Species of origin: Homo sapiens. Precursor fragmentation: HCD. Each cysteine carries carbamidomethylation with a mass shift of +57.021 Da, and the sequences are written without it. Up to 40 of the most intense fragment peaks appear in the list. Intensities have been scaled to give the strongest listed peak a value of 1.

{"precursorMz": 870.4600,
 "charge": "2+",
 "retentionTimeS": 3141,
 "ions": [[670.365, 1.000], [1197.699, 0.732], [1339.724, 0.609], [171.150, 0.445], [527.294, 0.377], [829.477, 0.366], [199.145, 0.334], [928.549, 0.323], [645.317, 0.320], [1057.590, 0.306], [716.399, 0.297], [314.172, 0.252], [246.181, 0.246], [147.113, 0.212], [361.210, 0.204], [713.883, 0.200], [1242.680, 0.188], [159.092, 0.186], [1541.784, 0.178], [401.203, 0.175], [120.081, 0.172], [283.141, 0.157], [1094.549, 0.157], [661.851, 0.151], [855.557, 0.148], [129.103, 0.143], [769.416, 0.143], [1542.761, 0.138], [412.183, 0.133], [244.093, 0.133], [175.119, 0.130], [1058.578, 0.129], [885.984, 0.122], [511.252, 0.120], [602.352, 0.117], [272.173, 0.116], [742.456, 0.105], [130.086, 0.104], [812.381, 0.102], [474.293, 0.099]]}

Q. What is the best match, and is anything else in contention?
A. VVDSPGQEVLNQLDVK
Match probability: 99%

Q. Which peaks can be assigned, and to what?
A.
- 129.103: y_1-H2O+
- 130.086: y_1-NH3+
- 147.113: y_1+
- 171.150: a_2+
- 199.145: b_2+
- 246.181: y_2+
- 283.141: int(PGQ)
- 314.172: b_3+
- 361.210: y_3+
- 401.203: b_4+
- 412.183: int(PGQE)
- 474.293: y_4+
- 511.252: int(PGQEV)
- 602.352: y_5+
- 661.851: y_12-NH3++
- 670.365: y_12++
- 713.883: y_13++
- 716.399: y_6+
- 812.381: b_8+
- 829.477: y_7+
- 928.549: y_8+
- 1057.590: y_9+
- 1242.680: y_11+
- 1339.724: y_12+
- 1541.784: y_14+

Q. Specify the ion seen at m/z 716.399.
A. The peak at m/z 716.399 comes from y_6+, that is, the last 6 residues (NQLDVK), charge 1+.

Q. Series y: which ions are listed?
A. y1, y2, y3, y4, y5, y6, y7, y8, y9, y11, y12, y13 and y14.

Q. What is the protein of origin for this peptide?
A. General transcription factor 3C polypeptide 2 (GTF3C2, Q8WUA4), residues 22 to 37.

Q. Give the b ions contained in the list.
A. b2, b3, b4 and b8.